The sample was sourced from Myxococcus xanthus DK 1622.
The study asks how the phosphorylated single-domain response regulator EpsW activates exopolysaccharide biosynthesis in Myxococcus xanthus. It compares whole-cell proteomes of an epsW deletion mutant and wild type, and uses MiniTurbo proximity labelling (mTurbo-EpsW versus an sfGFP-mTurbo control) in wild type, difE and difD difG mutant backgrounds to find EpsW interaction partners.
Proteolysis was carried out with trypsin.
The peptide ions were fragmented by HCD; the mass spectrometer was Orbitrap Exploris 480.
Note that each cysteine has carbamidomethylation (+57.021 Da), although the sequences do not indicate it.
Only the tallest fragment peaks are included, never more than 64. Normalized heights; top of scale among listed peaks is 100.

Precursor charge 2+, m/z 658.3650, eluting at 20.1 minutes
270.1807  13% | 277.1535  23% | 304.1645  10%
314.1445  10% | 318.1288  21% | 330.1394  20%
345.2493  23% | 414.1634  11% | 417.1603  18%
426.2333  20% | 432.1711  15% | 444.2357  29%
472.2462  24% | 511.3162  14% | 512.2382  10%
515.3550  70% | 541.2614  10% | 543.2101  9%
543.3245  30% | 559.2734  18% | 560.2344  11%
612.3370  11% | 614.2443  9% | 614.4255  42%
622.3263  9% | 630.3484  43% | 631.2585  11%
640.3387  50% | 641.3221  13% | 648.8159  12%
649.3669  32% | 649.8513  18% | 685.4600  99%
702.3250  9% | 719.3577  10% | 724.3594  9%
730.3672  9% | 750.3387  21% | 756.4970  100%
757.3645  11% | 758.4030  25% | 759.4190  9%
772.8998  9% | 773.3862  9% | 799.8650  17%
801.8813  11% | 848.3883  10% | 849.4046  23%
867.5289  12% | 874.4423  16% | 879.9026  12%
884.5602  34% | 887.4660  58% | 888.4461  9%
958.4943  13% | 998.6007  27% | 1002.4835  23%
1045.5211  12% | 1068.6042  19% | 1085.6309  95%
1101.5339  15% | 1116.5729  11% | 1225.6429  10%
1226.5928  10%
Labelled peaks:
m/z 756.4970: y8
m/z 685.4600: y7
m/z 1085.6309: y11
m/z 515.3550: y5
m/z 614.4255: y6
m/z 884.5602: y9
m/z 649.3669: precursor-H2O++
m/z 543.3245: y11++
m/z 998.6007: y10
m/z 345.2493: y3
m/z 318.1288: b3
m/z 330.1394: internal SNQ
m/z 1068.6042: y11-NH3
m/z 649.8513: precursor-NH3++
m/z 432.1711: b4
m/z 270.1807: internal VGL
m/z 867.5289: y9-NH3
m/z 560.2344: b5
m/z 414.1634: b4-H2O
m/z 314.1445: internal NQA
m/z 543.2101: b5-NH3
m/z 614.2443: b6-NH3
Candidates, best first: {"TESNQAAVGLVVK": "99%"}
Formula: C56H98N16O20
Monoisotopic mass: 1314.7143 Da
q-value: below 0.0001
Neutral mass: 1314.715 Da
Order not shown by the fragments: T1-E2, G9-L10, V11-K13